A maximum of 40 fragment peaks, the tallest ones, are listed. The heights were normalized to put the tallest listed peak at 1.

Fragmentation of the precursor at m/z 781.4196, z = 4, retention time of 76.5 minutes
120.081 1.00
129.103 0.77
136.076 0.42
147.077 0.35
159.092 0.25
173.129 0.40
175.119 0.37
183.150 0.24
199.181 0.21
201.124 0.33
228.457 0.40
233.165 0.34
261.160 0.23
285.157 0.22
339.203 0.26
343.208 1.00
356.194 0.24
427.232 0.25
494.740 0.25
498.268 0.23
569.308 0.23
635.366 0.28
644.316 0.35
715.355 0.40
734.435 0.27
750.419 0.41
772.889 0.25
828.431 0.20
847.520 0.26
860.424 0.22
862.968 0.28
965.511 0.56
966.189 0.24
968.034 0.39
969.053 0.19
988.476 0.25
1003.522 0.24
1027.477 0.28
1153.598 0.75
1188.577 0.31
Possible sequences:
  LSPTKEAFGEQPLQLTTKPDLLAWDPAR, strong
Modified residues: none; Molecular formula: C142H224N36O43; Bond coverage: 9 of 27; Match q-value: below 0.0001; Taxon: Homo sapiens
Fragment annotation: imm. F at 120.08; imm. W at 159.09; a2 at 173.13; y1 at 175.12; b2 at 201.12; internal QPL at 339.20; y3 at 343.21; y5 at 644.32; y6 at 715.36; y7 at 828.43; y15²⁺ at 862.97; y17²⁺ at 968.03; y10 at 1153.60; b11 at 1188.58

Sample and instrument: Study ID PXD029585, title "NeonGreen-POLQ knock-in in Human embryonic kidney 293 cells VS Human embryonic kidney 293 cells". The sample originates from Homo sapiens. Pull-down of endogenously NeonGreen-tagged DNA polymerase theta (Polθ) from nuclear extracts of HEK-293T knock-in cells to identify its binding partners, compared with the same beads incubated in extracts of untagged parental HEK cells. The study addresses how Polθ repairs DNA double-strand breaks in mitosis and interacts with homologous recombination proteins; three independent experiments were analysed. Sample conditions: strain: HEK-293T; material: nuclear extract; extract: mNeonGreen-Trap immunoprecipitation. The digest was prepared with trypsin. Acquisition details: instrument Orbitrap Exploris 480, fragmentation HCD.